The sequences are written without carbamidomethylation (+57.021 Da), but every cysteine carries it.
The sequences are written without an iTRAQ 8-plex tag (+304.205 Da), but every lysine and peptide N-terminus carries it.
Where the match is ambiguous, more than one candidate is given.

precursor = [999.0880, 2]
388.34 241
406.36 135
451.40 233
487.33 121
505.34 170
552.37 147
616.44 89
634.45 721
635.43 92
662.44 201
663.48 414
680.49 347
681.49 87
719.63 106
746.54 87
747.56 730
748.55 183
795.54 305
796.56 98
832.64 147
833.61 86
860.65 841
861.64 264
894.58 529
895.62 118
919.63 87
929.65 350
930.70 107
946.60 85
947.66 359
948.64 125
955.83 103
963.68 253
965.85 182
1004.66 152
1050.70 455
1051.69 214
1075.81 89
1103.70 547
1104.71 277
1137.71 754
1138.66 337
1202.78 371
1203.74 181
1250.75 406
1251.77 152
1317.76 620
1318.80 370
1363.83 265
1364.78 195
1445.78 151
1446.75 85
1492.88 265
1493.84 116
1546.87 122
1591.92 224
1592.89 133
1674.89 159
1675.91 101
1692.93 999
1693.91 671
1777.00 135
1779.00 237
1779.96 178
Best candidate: TVELLSGVVDQTK [0.99]
Chemical formula: C74[13C]14H153N21[15N]2O28
Calculated monoisotopic mass: 1996.1666 Da
Explained intensity: 78%
Bond coverage: 12 of 12
Source protein: Electrogenic aspartate/glutamate antiporter SLC25A13, mitochondrial (Slc25a13, F1LZW6)
Residues: 57-69
Observed mass: 1996.161 Da
Marked peaks:
406.36	b1
451.40	y1
487.33	b2-H2O
505.34	b2
552.37	y2
616.44	b3-H2O
634.45	b3
635.43	b3 isotope
662.44	y3-H2O
663.48	y3-NH3
680.49	y3
681.49	y3 isotope
747.56	b4
748.55	b4 isotope
795.54	y4
832.64	a5
860.65	b5
861.64	b5 isotope
894.58	y5
895.62	y5 isotope
919.63	a6
929.65	b6-H2O
930.70	b6-H2O isotope
947.66	b6
948.64	b6 isotope
1004.66	b7
1050.70	y7
1051.69	y7 isotope
1103.70	b8
1104.71	b8 isotope
1137.71	y8
1138.66	y8 isotope
1202.78	b9
1203.74	b9 isotope
1250.75	y9
1251.77	y9 isotope
1317.76	b10
1318.80	b10 isotope
1363.83	y10
1364.78	y10 isotope
1445.78	b11
1446.75	b11 isotope
1492.88	y11
1493.84	y11 isotope
1546.87	b12
1591.92	y12
1592.89	y12 isotope

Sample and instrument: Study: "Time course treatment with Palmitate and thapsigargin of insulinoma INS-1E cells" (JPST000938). Derived from Rattus rattus. Experimental condition: material: INS-1E insulinoma cells; strain: INS-1E. The proteins underwent trypsin digestion. These are CID spectra acquired on LTQ Orbitrap Velos. Low-resolution MS/MS; allow 0.5 m/z on fragment masses.